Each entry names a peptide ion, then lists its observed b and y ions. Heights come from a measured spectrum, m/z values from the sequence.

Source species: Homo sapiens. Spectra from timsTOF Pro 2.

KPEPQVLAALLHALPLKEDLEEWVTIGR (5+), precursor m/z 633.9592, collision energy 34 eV
223.6397 | 28.3 "y_4++";
232.1404 | 12.8 "y_2";
290.6581 | 42.3 "b_5++";
340.1923 | 24.3 "b_6++";
345.2245 | 47.7 "y_3";
366.2136 | 32.5 "y_6++";
430.7349 | 2.7 "y_7++";
432.2529 | 18.2 "b_8++";
446.2722 | 100.0 "y_4";
467.7715 | 21.6 "b_9++";
524.3135 | 28.6 "b_10++";
545.3406 | 59.6 "y_5";
580.3090 | 36.8 "b_5";
580.8555 | 26.1 "b_11++";
649.3850 | 31.9 "b_12++";
679.3774 | 40.7 "b_6";
684.9036 | 60.8 "b_13++";
731.4199 | 24.3 "y_6";
741.4456 | 58.6 "b_14++";
789.9719 | 30.7 "b_15++";
792.4614 | 5.8 "b_7";
846.5140 | 20.4 "b_16++";
860.4625 | 22.2 "y_7";
863.4985 | 13.7 "b_8";
910.5615 | 31.9 "b_17++";
934.5356 | 10.9 "b_9";
975.0828 | 16.4 "b_18++";
989.5051 | 26.4 "y_8";
1003.5389 | 25.5 "y_17++";
1032.5962 | 38.6 "b_19++";
1047.6198 | 49.2 "b_10";
1102.5891 | 14.9 "y_9";
1153.6595 | 17.0 "b_21++";
1160.7037 | 7.3 "b_11";
1217.6161 | 19.5 "y_10";
1218.1809 | 37.4 "b_22++";
1346.6587 | 14.6 "y_11"

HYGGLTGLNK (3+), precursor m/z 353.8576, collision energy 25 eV
261.1557 | 34.3 "y_2";
266.6581 | 31.7 "y_5++";
301.1295 | 50.4 "b_2";
358.1510 | 21.7 "b_3";
374.2398 | 28.0 "y_3";
415.1725 | 17.9 "b_4";
431.2613 | 100.0 "y_4";
528.2565 | 50.6 "b_5";
532.3090 | 21.2 "y_5";
629.3042 | 18.1 "b_6";
645.3930 | 20.4 "y_6";
759.4359 | 12.1 "y_8"

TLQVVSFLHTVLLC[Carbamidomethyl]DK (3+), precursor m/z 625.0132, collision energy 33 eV
343.1976 | 29.6 "b_3";
442.2660 | 45.7 "b_4";
493.2604 | 70.4 "y_8++";
535.2545 | 98.4 "y_4";
613.3506 | 45.2 "b_11++";
623.3367 | 44.6 "y_10++";
648.3385 | 30.6 "y_5";
666.8527 | 45.7 "y_11++";
716.3868 | 65.6 "y_12++";
747.4069 | 20.4 "y_6";
765.9211 | 76.9 "y_13++";
829.9504 | 100.0 "y_14++";
848.4546 | 40.9 "y_7";
886.4924 | 63.4 "y_15++";
985.5135 | 27.4 "y_8";
1098.5975 | 22.0 "y_9"

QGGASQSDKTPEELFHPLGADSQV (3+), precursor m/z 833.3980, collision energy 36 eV
246.1448 | 28.4 "y_2";
314.1459 | 31.5 "b_4";
333.1768 | 20.8 "y_3";
401.1779 | 100.0 "b_5";
430.1989 | 34.3 "b_9++";
448.2038 | 18.0 "y_4";
480.7227 | 30.4 "b_10++";
529.2365 | 31.2 "b_6";
535.7669 | 40.5 "y_10++";
576.2624 | 40.8 "y_6";
593.7704 | 33.2 "b_12++";
616.2686 | 21.8 "b_7";
658.2917 | 38.7 "b_13++";
731.2955 | 37.0 "b_8";
769.8779 | 28.7 "y_14++";
786.3992 | 25.3 "y_8";
788.3679 | 77.8 "b_15++";
820.4017 | 24.6 "y_15++";
856.8973 | 19.0 "b_16++";
859.3904 | 26.3 "b_9";
884.4492 | 24.2 "y_16++";
905.4238 | 50.9 "b_17++";
923.4581 | 9.0 "y_9";
960.4381 | 21.1 "b_10";
961.9658 | 27.3 "b_18++";
985.4787 | 43.9 "y_18++";
1025.9951 | 20.1 "b_20++";
1049.5081 | 42.2 "y_19++";
1070.5265 | 34.6 "y_10";
1083.5085 | 52.2 "b_21++";
1093.0240 | 40.8 "y_20++";
1127.0245 | 45.7 "b_22++";
1128.5426 | 32.9 "y_21++";
1157.0533 | 18.0 "y_22++";
1183.6106 | 17.0 "y_11";
1185.5641 | 20.4 "y_23++";
1191.0538 | 66.5 "b_23++";
1312.6532 | 16.3 "y_12";
1315.5760 | 20.4 "b_13"

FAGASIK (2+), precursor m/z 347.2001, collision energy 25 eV
219.1128 | 14.5 "b_2";
260.1969 | 27.1 "y_2";
276.1343 | 25.2 "b_3";
347.2289 | 18.0 "y_3";
418.2660 | 24.4 "y_4";
475.2875 | 100.0 "y_5";
546.3246 | 31.9 "y_6"

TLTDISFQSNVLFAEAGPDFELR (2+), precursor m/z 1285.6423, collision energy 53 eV
288.2030 | 100.0 "y_2";
431.2137 | 64.2 "b_4";
544.2977 | 43.2 "b_5";
564.3140 | 29.0 "y_4";
776.3937 | 38.3 "y_6";
778.3981 | 25.3 "b_7";
833.4152 | 78.4 "y_7";
904.4523 | 74.7 "y_8";
906.4567 | 42.6 "b_8";
993.4888 | 48.8 "b_9";
1033.4949 | 40.7 "y_9";
1104.5320 | 50.6 "y_10";
1107.5317 | 30.2 "b_10";
1206.6001 | 28.4 "b_11";
1251.6005 | 40.1 "y_11";
1364.6844 | 27.8 "y_12";
1463.7529 | 22.2 "y_13"

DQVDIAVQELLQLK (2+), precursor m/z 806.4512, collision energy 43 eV
244.0928 | 67.7 "b_2";
260.1969 | 66.7 "y_2";
343.1612 | 58.2 "b_3";
388.2554 | 45.8 "y_3";
458.1881 | 87.1 "b_4";
501.3395 | 79.1 "y_4";
571.2722 | 39.3 "b_5";
614.4236 | 42.8 "y_5";
642.3093 | 36.8 "b_6";
741.3777 | 59.2 "b_7";
743.4662 | 46.8 "y_6";
869.4363 | 30.8 "b_8";
871.5247 | 54.2 "y_7";
970.5931 | 66.7 "y_8";
998.4789 | 36.3 "b_9";
1041.6302 | 100.0 "y_9";
1111.5630 | 25.4 "b_10";
1154.7144 | 10.9 "y_10";
1224.6471 | 17.4 "b_11";
1269.7413 | 41.8 "y_11";
1368.8097 | 23.9 "y_12"

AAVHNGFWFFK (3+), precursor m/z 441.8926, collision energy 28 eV
294.1812 | 71.2 "y_2";
441.2496 | 40.9 "y_3";
541.7640 | 87.9 "y_8++";
550.2732 | 73.5 "b_6";
591.2982 | 100.0 "y_9++";
626.8167 | 68.9 "y_10++";
627.3289 | 37.1 "y_4";
697.3416 | 53.0 "b_7";
831.4188 | 92.4 "y_6";
883.4210 | 13.6 "b_8";
945.4617 | 37.1 "y_7";
1030.4894 | 41.7 "b_9";
1082.5206 | 64.4 "y_8"

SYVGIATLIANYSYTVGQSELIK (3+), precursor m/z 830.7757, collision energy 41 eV
437.2556 | 80.0 "y_8++";
520.2766 | 98.9 "b_5";
591.3137 | 71.6 "b_6";
692.3614 | 100.0 "b_7";
717.4141 | 76.9 "y_6";
774.4356 | 91.6 "y_7";
805.4454 | 69.5 "b_8";
843.4409 | 50.5 "y_15++";
873.5040 | 86.3 "y_8";
918.5295 | 24.2 "b_9";
974.5517 | 69.5 "y_9";
1137.6150 | 48.4 "y_10";
1224.6471 | 83.2 "y_11";
1501.7533 | 49.5 "y_13"

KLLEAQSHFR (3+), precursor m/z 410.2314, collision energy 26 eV
242.1863 | 31.0 "b_2";
273.6428 | 45.2 "y_4++";
322.1874 | 36.8 "y_2";
355.2704 | 33.9 "b_3";
373.1906 | 30.1 "y_6++";
437.7119 | 48.5 "y_7++";
459.2463 | 44.4 "y_3";
484.3130 | 51.0 "b_4";
494.2540 | 36.4 "y_8++";
546.2783 | 37.6 "y_4";
550.7960 | 56.5 "y_9++";
555.3501 | 33.5 "b_5";
674.3369 | 38.5 "y_5";
683.4086 | 13.8 "b_6";
745.3740 | 98.7 "y_6";
874.4166 | 100.0 "y_7";
987.5007 | 17.6 "y_8"

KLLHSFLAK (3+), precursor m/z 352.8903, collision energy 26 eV
218.1499 | 52.4 "y_2";
331.2340 | 51.2 "y_3";
351.7003 | 61.3 "y_6++";
355.2704 | 100.0 "b_3";
408.2423 | 94.0 "y_7++";
464.7844 | 50.6 "y_8++";
478.3024 | 42.8 "y_4";
492.3293 | 28.0 "b_4";
565.3344 | 73.2 "y_5";
579.3613 | 41.1 "b_5";
702.3933 | 47.0 "y_6";
726.4297 | 35.1 "b_6";
815.4774 | 58.3 "y_7"

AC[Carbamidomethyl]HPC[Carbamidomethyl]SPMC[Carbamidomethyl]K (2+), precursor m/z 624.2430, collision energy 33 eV
369.1339 | 66.4 "b_3";
535.2367 | 65.4 "y_4";
622.2687 | 48.1 "y_5";
626.2173 | 8.7 "b_5";
713.2494 | 36.5 "b_6";
879.3522 | 53.9 "y_7";
941.3427 | 100.0 "b_8";
1101.3733 | 46.1 "b_9"